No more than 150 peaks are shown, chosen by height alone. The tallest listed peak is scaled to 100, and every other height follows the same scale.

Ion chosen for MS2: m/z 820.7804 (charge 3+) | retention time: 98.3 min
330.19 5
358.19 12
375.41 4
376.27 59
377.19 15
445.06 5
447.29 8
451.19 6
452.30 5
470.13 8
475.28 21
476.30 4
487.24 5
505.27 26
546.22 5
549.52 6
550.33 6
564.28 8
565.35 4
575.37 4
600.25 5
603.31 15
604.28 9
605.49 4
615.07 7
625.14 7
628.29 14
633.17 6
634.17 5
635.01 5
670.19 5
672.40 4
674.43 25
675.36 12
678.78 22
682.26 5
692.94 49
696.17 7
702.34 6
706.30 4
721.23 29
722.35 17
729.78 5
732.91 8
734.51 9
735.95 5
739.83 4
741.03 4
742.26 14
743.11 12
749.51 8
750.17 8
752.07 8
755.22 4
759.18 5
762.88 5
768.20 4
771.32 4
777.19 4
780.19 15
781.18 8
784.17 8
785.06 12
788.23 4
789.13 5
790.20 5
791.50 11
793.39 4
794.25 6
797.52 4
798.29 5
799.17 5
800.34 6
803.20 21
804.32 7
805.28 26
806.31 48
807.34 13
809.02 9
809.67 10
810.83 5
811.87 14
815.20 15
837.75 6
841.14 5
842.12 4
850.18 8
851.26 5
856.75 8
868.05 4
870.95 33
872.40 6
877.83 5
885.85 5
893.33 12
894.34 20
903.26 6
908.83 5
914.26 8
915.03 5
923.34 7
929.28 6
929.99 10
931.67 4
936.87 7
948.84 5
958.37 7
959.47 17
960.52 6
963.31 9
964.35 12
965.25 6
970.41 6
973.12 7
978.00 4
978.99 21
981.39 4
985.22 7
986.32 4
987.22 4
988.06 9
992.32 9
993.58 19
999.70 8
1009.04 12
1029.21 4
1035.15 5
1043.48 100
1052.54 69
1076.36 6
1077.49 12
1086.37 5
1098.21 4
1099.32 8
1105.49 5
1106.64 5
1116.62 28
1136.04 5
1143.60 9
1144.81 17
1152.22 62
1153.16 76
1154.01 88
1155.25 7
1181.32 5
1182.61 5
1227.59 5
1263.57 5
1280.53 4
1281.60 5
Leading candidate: [+229.1629]-QSTSFLVLQEILESEEK[+229.1629] plus a sodium ion in place of a proton (+21.982 Da), site not determined [90%]
Protein: PDZ and LIM domain protein 1 (PDLIM1, O00151); Residues: 212-228; Species: Homo sapiens; Measured neutral mass: 2459.319 Da
Interpreted peaks: 376.27: y1, 505.27: y2, 721.23: y4, 963.31: y6, 1227.59: y8, 678.78: y9++, 1052.54: y16++, 358.19: b1, 546.22: b3, 633.17: b4, 780.19: b5, 893.33: b6, 992.32: b7, 1105.49: b8, 692.94: b10++, 749.51: b11++, 806.31: b12++, 870.95: b13++, 1043.48: b16++, 377.19: y1 iso1, 722.35: y4 iso1, 781.18: b5 iso1

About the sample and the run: The sample derives from Homo sapiens. Experimental condition: material: cells (streptavidin-enriched proximity-labeled proteins); genotype: doxycycline-inducible AT1R-APEX overexpression; extract: biotin-streptavidin enrichment; method: TMT multiplexed labeling, Orbitrap. The protein sample was treated with trypsin for digestion. How were the ions fragmented? By CID. Fragment tolerance: 0.5 m/z.